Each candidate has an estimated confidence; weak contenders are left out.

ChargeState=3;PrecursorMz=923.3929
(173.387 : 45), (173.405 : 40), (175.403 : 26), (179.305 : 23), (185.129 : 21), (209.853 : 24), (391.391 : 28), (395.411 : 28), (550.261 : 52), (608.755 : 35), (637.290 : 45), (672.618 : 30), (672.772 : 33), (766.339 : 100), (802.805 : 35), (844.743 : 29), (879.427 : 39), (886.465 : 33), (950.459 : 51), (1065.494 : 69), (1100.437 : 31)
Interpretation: IDHGEASDGFADEMEVDAIESPYDR (very likely)
Chemical formula: C116H170N30O47S
Monoisotopic mass: 2767.1555 Da
Intensity explained: 58%
Cleavages seen: 8 of 24
Source protein: Transcription termination/antitermination protein NusG (nusG, A0A0D8FWQ0)
Position in protein: 54-78
Precursor neutral mass: 2767.157 Da
Peptide ends: one end was not made by the enzyme
Stretches of unproven order: I1-E13, M14-E15, P22-R25
Fragment matches: int(AI) (185.129); y4 (550.261); y5 (637.290); b13²⁺ (672.772); y6 (766.339); b15²⁺ (802.805); y7 (879.427); y8 (950.459); y9 (1065.494); y20-NH3²⁺ (1100.437)

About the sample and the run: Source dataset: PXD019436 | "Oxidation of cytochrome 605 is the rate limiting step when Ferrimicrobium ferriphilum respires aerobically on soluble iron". Taxonomy: Ferrimicrobium acidiphilum DSM 19497. The sample: run type: fraction series; strain: DSM 19497; material: cells; fraction: basic reverse phase fraction 03. The peptides result from digestion with trypsin. Instrument: Orbitrap Fusion, HCD.